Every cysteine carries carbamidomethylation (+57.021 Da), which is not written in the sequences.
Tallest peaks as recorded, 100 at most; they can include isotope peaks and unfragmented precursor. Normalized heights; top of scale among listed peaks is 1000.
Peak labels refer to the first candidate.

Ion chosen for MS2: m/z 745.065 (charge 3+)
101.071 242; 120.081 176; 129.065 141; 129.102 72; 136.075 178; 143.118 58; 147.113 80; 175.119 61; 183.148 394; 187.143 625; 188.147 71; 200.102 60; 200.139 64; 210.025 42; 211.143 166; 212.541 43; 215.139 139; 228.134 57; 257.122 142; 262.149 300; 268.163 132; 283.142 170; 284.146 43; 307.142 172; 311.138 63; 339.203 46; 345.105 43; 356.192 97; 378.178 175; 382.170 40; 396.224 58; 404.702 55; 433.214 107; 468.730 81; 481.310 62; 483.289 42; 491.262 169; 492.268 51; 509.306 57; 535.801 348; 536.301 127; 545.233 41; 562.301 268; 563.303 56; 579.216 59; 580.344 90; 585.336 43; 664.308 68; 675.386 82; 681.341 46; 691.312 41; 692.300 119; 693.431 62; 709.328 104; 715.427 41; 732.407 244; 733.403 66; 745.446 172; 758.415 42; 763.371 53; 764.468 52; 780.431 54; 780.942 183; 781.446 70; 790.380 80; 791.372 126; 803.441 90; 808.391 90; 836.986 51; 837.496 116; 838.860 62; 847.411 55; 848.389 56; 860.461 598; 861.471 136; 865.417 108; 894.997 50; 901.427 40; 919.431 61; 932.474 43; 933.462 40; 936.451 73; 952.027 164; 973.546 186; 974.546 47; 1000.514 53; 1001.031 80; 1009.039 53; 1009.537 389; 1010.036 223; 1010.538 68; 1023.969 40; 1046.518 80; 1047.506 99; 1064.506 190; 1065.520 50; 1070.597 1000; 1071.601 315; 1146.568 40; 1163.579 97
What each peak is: y1 (147.113), y2 (307.142), y3 (378.178), y4 (491.262), y5 (562.301), y6 (675.386), y7 (732.407), y8 (803.441), y9 (860.461), y10 (973.546), y11 (1070.597), y11(2+) (535.801), y12(2+) (585.336), b2 (311.138), b7 (709.328), b8 (808.391), b9 (865.417), b10 (936.451), b11 (1064.506), b12 (1163.579), y1-H2O (129.102), b6-NH3 (579.216), b7-H2O (691.312), b7-NH3 (692.300), b8-H2O (790.380), b8-NH3 (791.372), b9-H2O (847.411), b9-NH3 (848.389), b10-NH3 (919.431), a2 (283.142), a7 (681.341), internal-GA (129.065), internal-PL-CO (183.148), internal-AQ (200.102), internal-QV-CO (200.139), internal-PL (211.143), internal-QV (228.134), internal-GAQ (257.122), internal-PLG (268.163), internal-PLGA (339.203), internal-VGAQ (356.192), internal-AQVP (396.224), internal-PLGAGI (509.306), Imm-Q (101.071), Imm-F (120.081), Imm-Y (136.075), a2 isotope (284.146), y4 isotope (492.268), y11(2+) isotope (536.301), y5 isotope (563.303), y7 isotope (733.403), y9 isotope (861.471), y10 isotope (974.546), b11 isotope (1065.520), y11 isotope (1071.601)
Call: FYGGNGIVGAQVPLGAGIALACK (very high)
Chemical formula: C101H161N27O28S
Calculated mass: 2232.1725 Da
Matched intensity: 64%
Stretches of unproven order: F1-Y2, G3-I7

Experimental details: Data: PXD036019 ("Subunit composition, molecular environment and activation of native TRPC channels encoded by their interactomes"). The study's record names Mus musculus and Rattus norvegicus. Conditions of this sample: material: brain plasma membrane-enriched fraction; genotype: TRPC1 knockout; treatment: affinity purification with anti-TRPC1 antibodies (1A+1B); extract: solubilised in ComplexioLyte CL-91. Cleaved with trypsin.